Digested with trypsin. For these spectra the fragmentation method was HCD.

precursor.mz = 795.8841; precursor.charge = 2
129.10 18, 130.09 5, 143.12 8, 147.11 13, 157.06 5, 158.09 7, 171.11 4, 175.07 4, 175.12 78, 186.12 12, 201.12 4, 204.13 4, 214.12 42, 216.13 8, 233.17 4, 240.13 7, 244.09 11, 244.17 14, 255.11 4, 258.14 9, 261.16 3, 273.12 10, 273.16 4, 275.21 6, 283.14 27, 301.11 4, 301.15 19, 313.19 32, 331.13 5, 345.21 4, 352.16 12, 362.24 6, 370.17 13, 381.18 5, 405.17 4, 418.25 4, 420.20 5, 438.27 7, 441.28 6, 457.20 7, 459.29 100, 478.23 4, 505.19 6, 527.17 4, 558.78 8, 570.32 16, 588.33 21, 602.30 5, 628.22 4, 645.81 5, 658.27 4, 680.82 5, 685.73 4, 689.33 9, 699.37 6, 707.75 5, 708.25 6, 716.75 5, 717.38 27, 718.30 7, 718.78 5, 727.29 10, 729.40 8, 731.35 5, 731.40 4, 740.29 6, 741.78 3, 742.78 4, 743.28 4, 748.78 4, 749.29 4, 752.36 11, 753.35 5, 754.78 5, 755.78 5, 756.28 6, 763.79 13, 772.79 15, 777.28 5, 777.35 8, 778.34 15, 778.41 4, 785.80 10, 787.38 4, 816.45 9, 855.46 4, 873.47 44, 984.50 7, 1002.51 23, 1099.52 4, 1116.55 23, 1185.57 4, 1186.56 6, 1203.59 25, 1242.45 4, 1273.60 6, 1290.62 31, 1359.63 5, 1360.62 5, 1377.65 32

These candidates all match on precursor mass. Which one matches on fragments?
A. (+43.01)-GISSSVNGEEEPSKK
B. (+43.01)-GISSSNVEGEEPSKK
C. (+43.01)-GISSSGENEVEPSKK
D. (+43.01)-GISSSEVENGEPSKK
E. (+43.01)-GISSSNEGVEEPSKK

Option: E; peptide: (+43.01)-GISSSNEGVEEPSKK. Count the b and y ions that match: 16 for A, 17 for B, 16 for C, 15 for D and 20 for E.

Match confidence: 99%
Fragment assignments: [(129.10, "y1-H2O"), (130.09, "y1-NH3"), (147.11, "y1"), (157.06, "internal SS-H2O"), (175.07, "internal SS"), (186.12, "a2"), (201.12, "internal IS"), (214.12, "b2"), (216.13, "internal SK"), (244.09, "internal NE"), (273.16, "a3"), (275.21, "y2"), (283.14, "b3-H2O"), (301.11, "internal NEG"), (301.15, "b3"), (313.19, "internal PSK"), (331.13, "internal SNE"), (345.21, "y3-NH3"), (362.24, "y3"), (370.17, "b4-H2O"), (441.28, "y4-H2O"), (457.20, "b5-H2O"), (459.29, "y4"), (558.78, "y10++"), (570.32, "y5-H2O"), (588.33, "y5"), (602.30, "y11++"), (645.81, "y12++"), (680.82, "y13-NH3++"), (689.33, "y13++"), (699.37, "y6-H2O"), (717.38, "y6"), (718.30, "b7"), (816.45, "y7"), (855.46, "y8-H2O"), (873.47, "y8"), (984.50, "y9-H2O"), (1002.51, "y9"), (1099.52, "y10-NH3"), (1116.55, "y10"), (1185.57, "y11-H2O"), (1186.56, "y11-NH3"), (1203.59, "y11"), (1273.60, "y12-NH3"), (1290.62, "y12"), (1359.63, "y13-H2O"), (1360.62, "y13-NH3"), (1377.65, "y13")]